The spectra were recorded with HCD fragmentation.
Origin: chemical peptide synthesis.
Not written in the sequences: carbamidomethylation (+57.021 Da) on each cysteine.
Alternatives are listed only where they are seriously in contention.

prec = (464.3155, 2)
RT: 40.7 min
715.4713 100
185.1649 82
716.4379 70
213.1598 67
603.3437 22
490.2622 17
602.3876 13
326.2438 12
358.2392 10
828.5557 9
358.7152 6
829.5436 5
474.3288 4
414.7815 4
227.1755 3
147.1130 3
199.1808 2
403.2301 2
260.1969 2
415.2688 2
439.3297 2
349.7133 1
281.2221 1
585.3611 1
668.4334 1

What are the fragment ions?
147.1130 y1 +K, 260.1969 y2 +L, 474.3288 y4 +TL, 602.3876 y5 +Q, 715.4713 y6 +I, 358.2392 y6^2, 828.5557 y7 +I, 414.7815 y7^2, 213.1598 b2 +VI, 326.2438 b3 +I, 668.4334 b6 +QTL, 585.3611 y5-17, 185.1649 a2, 199.1808 int II-28, 227.1755 int II

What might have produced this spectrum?
VIIQTLLK, very strong, 99%
Probable co-eluting peptide: VIILSLDR/2 at m/z 464.79, with 403.2301 y3, 439.3297 b4, 490.2622 y4, 603.3437 y5